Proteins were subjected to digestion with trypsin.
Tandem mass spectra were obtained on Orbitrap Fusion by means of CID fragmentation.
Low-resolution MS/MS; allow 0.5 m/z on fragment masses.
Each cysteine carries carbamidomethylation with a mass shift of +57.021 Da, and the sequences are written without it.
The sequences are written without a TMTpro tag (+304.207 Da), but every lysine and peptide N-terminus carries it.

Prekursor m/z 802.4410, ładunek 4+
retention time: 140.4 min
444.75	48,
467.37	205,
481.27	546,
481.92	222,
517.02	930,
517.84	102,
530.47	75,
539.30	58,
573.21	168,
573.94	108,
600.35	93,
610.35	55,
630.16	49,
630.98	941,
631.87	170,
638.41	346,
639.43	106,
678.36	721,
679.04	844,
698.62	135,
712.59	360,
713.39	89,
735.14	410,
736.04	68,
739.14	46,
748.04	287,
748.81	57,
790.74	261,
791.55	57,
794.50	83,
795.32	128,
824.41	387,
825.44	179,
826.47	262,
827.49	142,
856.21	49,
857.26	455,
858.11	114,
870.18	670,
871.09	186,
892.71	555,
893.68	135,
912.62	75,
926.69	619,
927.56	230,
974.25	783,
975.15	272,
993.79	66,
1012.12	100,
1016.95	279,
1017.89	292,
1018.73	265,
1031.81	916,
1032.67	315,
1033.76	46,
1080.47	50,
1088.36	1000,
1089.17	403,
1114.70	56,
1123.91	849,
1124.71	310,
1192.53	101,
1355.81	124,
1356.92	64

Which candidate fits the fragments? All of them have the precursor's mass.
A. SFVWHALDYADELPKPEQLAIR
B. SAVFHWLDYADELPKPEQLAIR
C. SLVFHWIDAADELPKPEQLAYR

Option A: SFVWHALDYADELPKPEQLAIR. Matched b and y fragment ions: 29 for A, 22 for B and 2 for C.

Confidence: secure
Fragment assignments:
- 600.35: y5+
- 826.47: y7+
- 630.16: y8++
- 1355.81: y9+
- 735.14: y10++
- 857.26: y12++
- 892.71: y13++
- 974.25: y14++
- 1031.81: y15++
- 1088.36: y16++
- 1123.91: y17++
- 1192.53: y18++
- 795.32: y18+++
- 539.30: b2+
- 638.41: b3+
- 824.41: b4+
- 481.27: b5++
- 517.02: b6++
- 573.21: b7++
- 630.98: b8++
- 712.59: b9++
- 748.04: b10++
- 870.18: b12++
- 926.69: b13++
- 912.62: b18+++
- 790.74: y11-H2O++
- 1114.70: y17-H2O++
- 610.35: a3+
- 639.43: b3+ M+1
- 825.44: b4+ M+1
- 827.49: y7+ M+1
- 1356.92: y9+ M+1